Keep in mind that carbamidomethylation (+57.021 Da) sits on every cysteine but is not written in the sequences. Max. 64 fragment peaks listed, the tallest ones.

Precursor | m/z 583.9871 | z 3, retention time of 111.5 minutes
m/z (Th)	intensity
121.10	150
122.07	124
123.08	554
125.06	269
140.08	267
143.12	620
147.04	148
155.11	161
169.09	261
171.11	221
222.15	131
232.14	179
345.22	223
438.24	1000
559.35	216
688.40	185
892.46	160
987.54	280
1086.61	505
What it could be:
* GLLEGGHVEAVETLLGR [99%]
Calculated monoisotopic mass: 1748.9421 Da; Error: -1.5 ppm; Intensity explained: 43%; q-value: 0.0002; Protein: FAD synthase (CHLRE_13g607600v5, A0A2K3D1K2); Protein positions: 410-426; Precursor neutral mass: 1748.939 Da; Order not fixed by the main ion series: G1-L2, L3-H7, E9-V11, T13-L14, G16-R17
Marked peaks:
143.12,a2
171.11,b2
232.14,y2
345.22,y3
559.35,y5
688.40,y6
987.54,y9
1086.61,y10

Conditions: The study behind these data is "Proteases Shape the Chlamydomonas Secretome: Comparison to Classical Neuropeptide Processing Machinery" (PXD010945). The biological material was derived from Chlamydomonas reinhardtii. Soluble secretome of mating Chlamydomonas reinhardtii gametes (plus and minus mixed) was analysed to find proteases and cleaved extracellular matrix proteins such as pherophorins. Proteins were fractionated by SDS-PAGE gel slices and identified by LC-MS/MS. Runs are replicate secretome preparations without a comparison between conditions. Recorded for this sample: material: soluble secretome of mating gametes; extract: SDS-PAGE gel slice, tryptic digest. Digestion of the proteins employed trypsin. Measured on Orbitrap Fusion.